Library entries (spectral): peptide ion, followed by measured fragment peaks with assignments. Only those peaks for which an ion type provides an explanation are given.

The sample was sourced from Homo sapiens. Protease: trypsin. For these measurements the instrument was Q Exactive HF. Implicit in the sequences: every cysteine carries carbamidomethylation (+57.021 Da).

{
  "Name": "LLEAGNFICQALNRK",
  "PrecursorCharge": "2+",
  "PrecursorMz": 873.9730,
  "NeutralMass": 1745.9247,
  "mz": [1391.709,1320.697,1149.624,1002.548,889.462,817.438,760.883,601.377,530.336,227.175,199.180,129.102],
  "intensity": [203,176,192,214,467,131,181,194,144,653,1000,135],
  "assignment": ["y12","y11","y9","y8","y7","y14++","y13++","y5","y4","b2","a2","y1-H2O"]
}
Confidence: firm